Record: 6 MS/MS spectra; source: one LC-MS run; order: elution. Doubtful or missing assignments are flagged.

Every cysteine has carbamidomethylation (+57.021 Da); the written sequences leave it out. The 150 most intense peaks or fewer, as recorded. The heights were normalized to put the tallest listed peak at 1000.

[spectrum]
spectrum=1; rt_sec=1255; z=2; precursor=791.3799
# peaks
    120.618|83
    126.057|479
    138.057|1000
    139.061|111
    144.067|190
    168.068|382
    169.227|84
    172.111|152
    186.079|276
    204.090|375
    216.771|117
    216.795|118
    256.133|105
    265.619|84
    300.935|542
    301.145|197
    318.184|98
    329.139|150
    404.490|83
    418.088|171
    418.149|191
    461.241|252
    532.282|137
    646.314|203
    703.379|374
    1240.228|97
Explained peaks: 461.24 y4, 703.38 b6
Proposed peptides: {"VTLEM(+15.99)LSDDTENAK": "60%"}

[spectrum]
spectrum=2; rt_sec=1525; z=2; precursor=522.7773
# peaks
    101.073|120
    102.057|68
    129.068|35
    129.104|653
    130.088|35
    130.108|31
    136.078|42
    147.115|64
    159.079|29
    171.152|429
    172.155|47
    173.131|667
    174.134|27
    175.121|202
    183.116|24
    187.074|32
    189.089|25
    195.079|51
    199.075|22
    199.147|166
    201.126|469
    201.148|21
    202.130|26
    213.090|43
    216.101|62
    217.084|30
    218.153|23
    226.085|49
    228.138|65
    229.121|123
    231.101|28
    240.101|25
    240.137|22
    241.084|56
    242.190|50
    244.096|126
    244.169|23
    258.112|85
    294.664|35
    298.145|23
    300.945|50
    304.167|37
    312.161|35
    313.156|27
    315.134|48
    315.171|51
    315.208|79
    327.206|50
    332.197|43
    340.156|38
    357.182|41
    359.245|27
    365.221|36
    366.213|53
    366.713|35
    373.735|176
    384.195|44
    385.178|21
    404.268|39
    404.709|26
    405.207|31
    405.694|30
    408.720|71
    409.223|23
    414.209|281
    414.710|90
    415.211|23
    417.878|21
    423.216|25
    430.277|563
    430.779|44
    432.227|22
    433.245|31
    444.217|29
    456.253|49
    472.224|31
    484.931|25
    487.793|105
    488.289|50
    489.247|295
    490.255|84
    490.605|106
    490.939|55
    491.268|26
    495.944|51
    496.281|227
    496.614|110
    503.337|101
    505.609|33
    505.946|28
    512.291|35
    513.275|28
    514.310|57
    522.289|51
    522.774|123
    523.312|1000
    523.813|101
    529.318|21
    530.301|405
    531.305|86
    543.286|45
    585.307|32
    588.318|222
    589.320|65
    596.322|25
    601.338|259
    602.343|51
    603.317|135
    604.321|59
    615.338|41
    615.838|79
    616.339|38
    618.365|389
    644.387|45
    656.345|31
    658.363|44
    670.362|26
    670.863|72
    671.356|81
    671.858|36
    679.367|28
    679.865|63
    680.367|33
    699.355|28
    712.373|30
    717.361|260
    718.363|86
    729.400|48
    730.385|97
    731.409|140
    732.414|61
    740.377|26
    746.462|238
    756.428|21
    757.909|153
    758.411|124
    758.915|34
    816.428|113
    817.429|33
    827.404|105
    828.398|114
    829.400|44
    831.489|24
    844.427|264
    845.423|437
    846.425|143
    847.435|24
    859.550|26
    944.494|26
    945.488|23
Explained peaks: 102.06 imm E, 129.10 y1-H2O, 130.09 y1-NH3, 130.11 y1-H2O M+1, 147.12 y1, 173.13 a2, 174.13 a2 M+1, 183.12 b2-H2O, 201.13 b2, 202.13 b2 M+1, 218.15 y2, 298.15 b3-NH3, 313.16 internal PTN, 315.13 internal NEA, 315.17 b3, 332.20 y3, 357.18 y7-NH3++, 384.20 internal APTN, 414.21 y8-NH3++, 414.71 y8-NH3++ M+1, 415.21 y8-NH3++ M+2, 433.25 y4, 444.22 b4, 512.29 y5-H2O, 513.28 y5-NH3, 522.77 precursor++, 530.30 y5, 531.31 y5 M+1, 601.34 y6, 602.34 y6 M+1, 712.37 y7-H2O, 730.39 y7, 827.40 b8, 844.43 y8
Proposed peptides: {"SLNEAPTNAK": "99%"}
Formula: C43H73N13O17 | Precursor mass error: +14.6 ppm | Share of listed intensity explained: 30% | Organism: Carnobacterium maltaromaticum
Likely co-fragmented peptide: VVQEVGQER [z=2] - 175.12 y1, 199.15 b2, 304.17 y2, 327.21 b3, 432.23 y3, 456.25 b4, 489.25 y4, 588.32 y5, 717.36 y6, 845.42 y7, 944.49 y8

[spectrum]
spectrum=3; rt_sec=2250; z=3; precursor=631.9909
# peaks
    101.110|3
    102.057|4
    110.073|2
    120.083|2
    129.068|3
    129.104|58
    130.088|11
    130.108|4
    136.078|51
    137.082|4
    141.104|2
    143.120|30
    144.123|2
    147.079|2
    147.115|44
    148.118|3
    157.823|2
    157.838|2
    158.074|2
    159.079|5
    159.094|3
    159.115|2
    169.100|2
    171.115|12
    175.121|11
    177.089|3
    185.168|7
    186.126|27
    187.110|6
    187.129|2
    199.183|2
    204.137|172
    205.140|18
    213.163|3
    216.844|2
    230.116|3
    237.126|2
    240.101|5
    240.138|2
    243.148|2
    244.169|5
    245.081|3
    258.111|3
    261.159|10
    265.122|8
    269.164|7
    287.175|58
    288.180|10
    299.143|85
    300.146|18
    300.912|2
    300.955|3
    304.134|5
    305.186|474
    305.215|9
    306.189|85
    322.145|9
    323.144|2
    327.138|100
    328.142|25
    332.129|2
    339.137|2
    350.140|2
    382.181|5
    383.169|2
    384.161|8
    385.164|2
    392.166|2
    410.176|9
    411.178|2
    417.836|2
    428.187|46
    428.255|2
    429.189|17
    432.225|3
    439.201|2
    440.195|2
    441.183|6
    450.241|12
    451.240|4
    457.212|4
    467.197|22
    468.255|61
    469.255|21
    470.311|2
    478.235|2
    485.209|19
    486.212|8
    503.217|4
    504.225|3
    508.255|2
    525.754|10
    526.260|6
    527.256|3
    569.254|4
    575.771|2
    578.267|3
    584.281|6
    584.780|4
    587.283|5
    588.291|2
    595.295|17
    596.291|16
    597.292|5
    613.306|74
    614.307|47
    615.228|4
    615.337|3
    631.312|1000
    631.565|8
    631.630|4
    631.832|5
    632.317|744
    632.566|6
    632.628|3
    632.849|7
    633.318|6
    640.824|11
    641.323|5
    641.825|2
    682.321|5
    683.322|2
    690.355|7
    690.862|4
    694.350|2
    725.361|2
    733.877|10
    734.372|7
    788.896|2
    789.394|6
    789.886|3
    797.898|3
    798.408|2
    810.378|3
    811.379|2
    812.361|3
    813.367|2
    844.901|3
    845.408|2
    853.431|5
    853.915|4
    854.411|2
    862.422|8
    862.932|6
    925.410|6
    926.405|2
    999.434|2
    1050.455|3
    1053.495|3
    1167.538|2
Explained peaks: 101.11 imm K, 102.06 imm E, 136.08 imm Y, 137.08 imm Y M+1, 143.12 a2, 144.12 a2 M+1, 171.12 b2, 175.12 y1, 527.26 y8++, 575.77 y9-NH3++, 578.27 y4-NH3, 584.28 y9++, 584.78 y9++ M+1, 595.30 y4, 640.82 y10++, 641.32 y10++ M+1, 641.83 y10++ M+2, 682.32 y5, 683.32 y5 M+1, 690.36 y11++, 690.86 y11++ M+1, 725.36 y12-NH3++, 733.88 y12++, 788.90 y13-H2O++, 789.39 y13-NH3++, 797.90 y13++, 810.38 y6, 811.38 y6 M+1, 853.43 y14-H2O++, 853.92 y14-NH3++, 854.41 y14-NH3++ M+1, 862.42 y14++, 925.41 y7, 1053.50 y8, 1167.54 y9
Proposed peptides: {"GIEQSVLNKDQSQYER": "90%"}
Formula: C79H128N24O30 | Precursor mass error: +14.8 ppm | Share of listed intensity explained: 6% | Organism: Carnobacterium maltaromaticum

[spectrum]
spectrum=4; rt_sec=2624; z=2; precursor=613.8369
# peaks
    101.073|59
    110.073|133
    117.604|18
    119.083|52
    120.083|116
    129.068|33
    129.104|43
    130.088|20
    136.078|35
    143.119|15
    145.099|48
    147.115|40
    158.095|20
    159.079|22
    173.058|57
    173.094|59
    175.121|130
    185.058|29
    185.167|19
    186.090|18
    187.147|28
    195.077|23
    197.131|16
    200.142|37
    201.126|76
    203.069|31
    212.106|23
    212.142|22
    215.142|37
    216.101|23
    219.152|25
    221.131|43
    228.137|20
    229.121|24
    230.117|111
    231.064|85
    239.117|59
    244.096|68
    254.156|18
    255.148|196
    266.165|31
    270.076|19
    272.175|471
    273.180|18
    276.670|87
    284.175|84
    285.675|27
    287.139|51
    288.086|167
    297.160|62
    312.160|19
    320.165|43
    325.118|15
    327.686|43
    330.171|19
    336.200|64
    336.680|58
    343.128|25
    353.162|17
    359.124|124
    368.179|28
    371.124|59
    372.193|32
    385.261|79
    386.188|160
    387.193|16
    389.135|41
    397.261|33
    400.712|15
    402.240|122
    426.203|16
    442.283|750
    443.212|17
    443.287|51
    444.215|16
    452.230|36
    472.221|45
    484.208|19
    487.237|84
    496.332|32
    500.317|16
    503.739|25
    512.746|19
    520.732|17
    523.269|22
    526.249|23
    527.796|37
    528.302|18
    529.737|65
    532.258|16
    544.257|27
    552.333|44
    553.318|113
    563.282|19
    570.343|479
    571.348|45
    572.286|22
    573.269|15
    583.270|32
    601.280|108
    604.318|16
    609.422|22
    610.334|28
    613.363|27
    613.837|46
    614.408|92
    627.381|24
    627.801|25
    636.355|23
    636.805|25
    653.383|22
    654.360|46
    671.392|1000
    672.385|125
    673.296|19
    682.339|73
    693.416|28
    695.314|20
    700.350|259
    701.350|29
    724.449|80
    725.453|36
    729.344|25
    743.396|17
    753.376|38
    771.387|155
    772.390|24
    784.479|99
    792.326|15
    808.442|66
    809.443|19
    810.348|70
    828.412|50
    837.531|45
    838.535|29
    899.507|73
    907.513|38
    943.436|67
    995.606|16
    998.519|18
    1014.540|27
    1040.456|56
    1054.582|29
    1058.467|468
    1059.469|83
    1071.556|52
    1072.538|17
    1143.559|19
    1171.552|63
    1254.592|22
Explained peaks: 120.08 imm F, 129.10 y1-H2O, 130.09 y1-NH3, 136.08 imm Y, 145.10 a2, 147.12 y1, 173.09 b2, 320.17 b3, 527.80 y8++, 528.30 y8++ M+1, 613.84 precursor++, 693.42 y5, 808.44 y6, 809.44 y6 M+1, 907.51 y7, 1054.58 y8
Proposed peptides: {"TAFVDYLNRK": "90%"}
Formula: C56H87N15O16 | Precursor mass error: +11.2 ppm | Share of listed intensity explained: 7% | Organism: Carnobacterium maltaromaticum
Likely co-fragmented peptide: TFHTGGVAGDDITQGLPR [z=3] - 175.12 y1, 272.18 y2, 385.26 y3, 386.19 b3, 442.28 y4, 487.24 b4, 544.26 b5, 570.34 y5, 601.28 b6, 671.39 y6, 700.35 b7, 771.39 b8, 784.48 y7, 828.41 b9, 899.51 y8, 943.44 b10, 1014.54 y9, 1058.47 b11, 1071.56 y10, 1171.55 b12

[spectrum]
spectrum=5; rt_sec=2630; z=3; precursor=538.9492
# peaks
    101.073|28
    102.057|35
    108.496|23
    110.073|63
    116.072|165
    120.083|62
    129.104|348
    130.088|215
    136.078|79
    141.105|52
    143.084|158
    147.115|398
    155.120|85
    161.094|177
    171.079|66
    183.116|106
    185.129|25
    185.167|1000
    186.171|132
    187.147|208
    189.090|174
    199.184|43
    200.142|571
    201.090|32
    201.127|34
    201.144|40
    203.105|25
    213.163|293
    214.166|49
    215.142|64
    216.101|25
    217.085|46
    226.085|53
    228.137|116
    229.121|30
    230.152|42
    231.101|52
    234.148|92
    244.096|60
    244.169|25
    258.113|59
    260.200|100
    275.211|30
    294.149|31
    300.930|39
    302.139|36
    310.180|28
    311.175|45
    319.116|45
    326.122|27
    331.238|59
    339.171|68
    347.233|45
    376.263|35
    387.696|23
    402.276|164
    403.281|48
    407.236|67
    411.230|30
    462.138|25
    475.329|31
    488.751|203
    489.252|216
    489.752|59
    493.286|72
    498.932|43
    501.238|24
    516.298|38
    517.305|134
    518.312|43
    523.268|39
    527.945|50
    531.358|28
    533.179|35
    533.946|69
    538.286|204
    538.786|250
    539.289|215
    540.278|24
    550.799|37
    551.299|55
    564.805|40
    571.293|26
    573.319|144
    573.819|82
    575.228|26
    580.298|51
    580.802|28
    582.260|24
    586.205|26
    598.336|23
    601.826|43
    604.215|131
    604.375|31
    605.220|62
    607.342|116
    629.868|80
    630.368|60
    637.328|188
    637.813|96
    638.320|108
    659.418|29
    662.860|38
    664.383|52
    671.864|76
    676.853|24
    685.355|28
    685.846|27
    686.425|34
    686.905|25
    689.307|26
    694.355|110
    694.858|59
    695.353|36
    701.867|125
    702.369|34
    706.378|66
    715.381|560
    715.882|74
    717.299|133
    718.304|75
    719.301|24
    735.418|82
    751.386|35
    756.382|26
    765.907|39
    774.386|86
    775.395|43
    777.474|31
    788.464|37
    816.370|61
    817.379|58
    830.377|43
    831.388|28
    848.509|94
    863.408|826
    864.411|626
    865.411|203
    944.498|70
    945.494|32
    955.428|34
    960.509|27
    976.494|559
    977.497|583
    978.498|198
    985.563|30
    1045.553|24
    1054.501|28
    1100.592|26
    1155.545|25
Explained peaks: 102.06 imm E, 110.07 imm H, 129.10 y1-H2O, 130.09 y1-NH3, 136.08 imm Y, 147.12 y1, 200.14 a2, 201.14 a2 M+1, 228.14 b2, 310.18 y2, 387.70 y6++, 411.23 y3, 571.29 y10-H2O++, 580.30 y10++, 580.80 y10++ M+1, 637.33 y5, 637.81 y11++, 638.32 y11++ M+1, 685.36 y12-H2O++, 685.85 y12-NH3++, 694.36 y12++, 694.86 y12++ M+1, 756.38 y6-H2O, 774.39 y6, 775.40 y6 M+1, 944.50 y8, 945.49 y8 M+1, 960.51 b9-H2O, 1045.55 y9
Proposed peptides: {"NILDNTGIHPETYK": "99%"}
Formula: C71H111N19O24 | Precursor mass error: +12.9 ppm | Share of listed intensity explained: 20%
Likely co-fragmented peptide: ENLINDKEQALLSK [z=3] - 234.15 y2, 244.10 b2, 347.23 y3, 531.36 y5, 659.42 y6, 788.46 y7

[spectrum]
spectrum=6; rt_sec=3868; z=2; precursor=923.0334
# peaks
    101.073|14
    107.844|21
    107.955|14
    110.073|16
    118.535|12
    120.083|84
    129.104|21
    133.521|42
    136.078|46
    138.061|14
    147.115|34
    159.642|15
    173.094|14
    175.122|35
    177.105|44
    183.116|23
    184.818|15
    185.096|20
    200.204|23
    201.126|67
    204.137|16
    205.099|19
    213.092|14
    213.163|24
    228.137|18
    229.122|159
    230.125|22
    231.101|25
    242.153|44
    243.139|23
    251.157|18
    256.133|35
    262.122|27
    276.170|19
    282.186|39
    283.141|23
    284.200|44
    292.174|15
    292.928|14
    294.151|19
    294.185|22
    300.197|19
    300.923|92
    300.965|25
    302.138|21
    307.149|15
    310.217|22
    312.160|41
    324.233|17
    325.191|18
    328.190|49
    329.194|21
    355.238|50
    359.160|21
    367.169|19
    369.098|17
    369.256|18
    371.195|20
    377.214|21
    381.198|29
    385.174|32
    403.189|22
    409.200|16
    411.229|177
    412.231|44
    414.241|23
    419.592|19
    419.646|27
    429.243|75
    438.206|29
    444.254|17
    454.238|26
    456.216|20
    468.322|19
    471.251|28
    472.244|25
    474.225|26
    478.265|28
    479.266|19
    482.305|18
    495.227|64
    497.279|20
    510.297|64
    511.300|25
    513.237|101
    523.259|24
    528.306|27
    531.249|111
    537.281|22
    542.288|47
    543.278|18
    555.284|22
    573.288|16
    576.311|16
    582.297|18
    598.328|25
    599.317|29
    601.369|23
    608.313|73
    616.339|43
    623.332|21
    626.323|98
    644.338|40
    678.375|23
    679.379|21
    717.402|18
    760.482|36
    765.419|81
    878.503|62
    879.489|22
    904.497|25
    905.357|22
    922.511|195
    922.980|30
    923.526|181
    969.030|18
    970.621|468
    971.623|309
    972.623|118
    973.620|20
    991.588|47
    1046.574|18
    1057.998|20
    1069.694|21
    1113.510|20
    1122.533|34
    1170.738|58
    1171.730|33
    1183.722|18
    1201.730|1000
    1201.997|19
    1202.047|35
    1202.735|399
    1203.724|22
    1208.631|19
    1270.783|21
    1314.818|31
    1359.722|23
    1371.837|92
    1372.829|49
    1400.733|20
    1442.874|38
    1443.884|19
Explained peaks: 173.09 b2, 175.12 y1, 242.15 internal AGI, 256.13 b3-H2O, 276.17 y2, 302.14 internal TEA, 324.23 internal IPL, 359.16 internal TEAG, 371.20 internal EAGI, 377.21 y3, 385.17 b4-H2O, 403.19 b4, 456.22 b5-H2O, 474.23 b5, 478.27 y4, 479.27 y4 M+1, 513.24 b6-H2O, 531.25 b6, 601.37 y11++, 616.34 a7, 626.32 b7-H2O, 644.34 b7, 765.42 y7, 878.50 y8, 991.59 y9, 1183.72 y11-H2O, 1201.73 y11, 1202.74 y11 M+1, 1314.82 y12, 1371.84 y13, 1372.83 y13 M+1, 1442.87 y14, 1443.88 y14 M+1
Proposed peptides: {"ATTEAGIPLLLSSLTTTR": "99%"}
Formula: C80H141N21O28 | Precursor mass error: +14.5 ppm | Share of listed intensity explained: 37% | Organism: Carnobacterium maltaromaticum

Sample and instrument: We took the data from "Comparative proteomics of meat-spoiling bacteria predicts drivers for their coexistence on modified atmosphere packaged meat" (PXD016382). Sample details: material: bacterial cells; medium: meat simulation medium; time: exponential growth phase. Proteolysis was carried out with trypsin. The peptide ions were fragmented by HCD; the mass spectrometer was Q Exactive HF-X.